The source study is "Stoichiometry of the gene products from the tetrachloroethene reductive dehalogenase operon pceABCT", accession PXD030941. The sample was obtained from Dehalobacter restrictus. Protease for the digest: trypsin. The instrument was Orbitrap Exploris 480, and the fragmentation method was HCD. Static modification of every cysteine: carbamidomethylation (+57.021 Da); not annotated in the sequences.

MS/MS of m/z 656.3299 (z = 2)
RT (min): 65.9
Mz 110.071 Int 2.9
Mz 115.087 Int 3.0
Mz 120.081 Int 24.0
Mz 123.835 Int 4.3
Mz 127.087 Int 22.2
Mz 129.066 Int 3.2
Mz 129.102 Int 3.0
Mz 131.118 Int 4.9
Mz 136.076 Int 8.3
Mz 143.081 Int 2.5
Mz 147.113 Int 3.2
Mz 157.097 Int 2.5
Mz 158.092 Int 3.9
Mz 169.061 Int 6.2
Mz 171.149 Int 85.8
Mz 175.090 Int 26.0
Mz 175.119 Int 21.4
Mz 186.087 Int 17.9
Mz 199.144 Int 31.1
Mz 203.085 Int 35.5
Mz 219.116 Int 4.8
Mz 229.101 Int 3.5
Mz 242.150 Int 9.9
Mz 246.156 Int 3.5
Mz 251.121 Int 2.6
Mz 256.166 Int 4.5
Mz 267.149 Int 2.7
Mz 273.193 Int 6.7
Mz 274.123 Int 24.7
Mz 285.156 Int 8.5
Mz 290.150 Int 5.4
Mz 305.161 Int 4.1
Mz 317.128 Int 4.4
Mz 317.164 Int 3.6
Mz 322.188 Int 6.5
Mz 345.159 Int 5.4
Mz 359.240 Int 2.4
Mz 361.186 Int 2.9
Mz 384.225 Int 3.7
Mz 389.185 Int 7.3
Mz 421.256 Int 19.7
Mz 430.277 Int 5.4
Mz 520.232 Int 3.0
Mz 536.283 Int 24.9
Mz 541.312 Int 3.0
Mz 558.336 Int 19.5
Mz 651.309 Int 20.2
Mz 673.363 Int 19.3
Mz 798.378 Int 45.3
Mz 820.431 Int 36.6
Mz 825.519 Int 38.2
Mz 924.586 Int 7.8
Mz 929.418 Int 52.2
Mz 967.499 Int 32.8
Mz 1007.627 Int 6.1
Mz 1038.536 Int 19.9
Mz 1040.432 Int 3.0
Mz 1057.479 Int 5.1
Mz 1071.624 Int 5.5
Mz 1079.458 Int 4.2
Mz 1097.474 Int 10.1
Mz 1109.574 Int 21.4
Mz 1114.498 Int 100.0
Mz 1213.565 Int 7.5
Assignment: AMAAFFDQALAR (0.99)
Modifications: none
Formula: C59H90N16O16S
Mass error: +0.8 ppm
Explained intensity: 34%
Bonds covered: 10 of 11
Taxon: Dehalobacter restrictus
Measured neutral mass: 1310.645 Da
Order not shown by the fragments: A1-M2
Assignments:
mz,ion
120.081,imm F
158.092,y1-NH3
175.090,a2
175.119,y1
203.085,b2
246.156,y2
256.166,int. ALA
274.123,b3
290.150,int. AAF
317.164,a4
345.159,b4
359.240,y3
384.225,int. QALA
430.277,y4
541.312,y5-NH3
558.336,y5
673.363,y6
820.431,y7
967.499,y8
1038.536,y9
1109.574,y10